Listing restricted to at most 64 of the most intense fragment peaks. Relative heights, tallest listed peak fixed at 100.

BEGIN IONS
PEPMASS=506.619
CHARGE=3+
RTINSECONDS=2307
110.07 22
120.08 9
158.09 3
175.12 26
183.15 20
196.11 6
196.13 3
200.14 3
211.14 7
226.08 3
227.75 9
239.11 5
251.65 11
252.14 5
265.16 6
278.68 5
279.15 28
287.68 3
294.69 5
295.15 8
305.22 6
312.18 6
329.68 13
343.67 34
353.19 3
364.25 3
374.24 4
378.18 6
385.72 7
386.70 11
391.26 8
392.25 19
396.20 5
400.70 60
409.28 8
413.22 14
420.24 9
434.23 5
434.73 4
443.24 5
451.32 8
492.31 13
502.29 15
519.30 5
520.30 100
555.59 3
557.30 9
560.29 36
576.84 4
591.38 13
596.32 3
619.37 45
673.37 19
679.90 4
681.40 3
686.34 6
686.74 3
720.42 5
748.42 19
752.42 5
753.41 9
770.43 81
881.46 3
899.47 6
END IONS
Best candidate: (tmtpro)-SQVEPLFTHR
Probability correct: 99%
Mods: a TMTpro tag on the N-terminus
Calculated mass: 1516.8323 Da
Cleavages seen: 9 of 9
Protein's organism: Homo sapiens
Observed mass: 1516.835 Da
Assignments:
ion	m/z
H immonium	110.07
F immonium	120.08
y1-NH3	158.09
y1	175.12
internal PL-CO	183.15
internal PL	211.14
internal TH	239.11
y2-NH3	295.15
tag ion	305.22
y2	312.18
a1	364.25
y6²⁺	385.72
b1	392.25
y3-NH3	396.20
y3	413.22
a2	492.31
b2-H2O	502.29
b2	520.30
y4	560.29
a3	591.38
internal PLFTH	596.32
b3	619.37
y5	673.37
a4	720.42
b4	748.42
y6-H2O	752.42
y6-NH3	753.41
y6	770.43
y7-H2O	881.46
y7	899.47

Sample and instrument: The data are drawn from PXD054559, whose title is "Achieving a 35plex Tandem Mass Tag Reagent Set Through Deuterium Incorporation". The sample under study is from Homo sapiens. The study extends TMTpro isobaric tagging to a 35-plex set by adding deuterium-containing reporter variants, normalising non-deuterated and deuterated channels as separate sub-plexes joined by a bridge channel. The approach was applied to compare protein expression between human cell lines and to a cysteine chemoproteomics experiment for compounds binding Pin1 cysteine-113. Recorded for this sample: material: cells. The proteins were cleaved with trypsin. Fragmentation was carried out by HCD.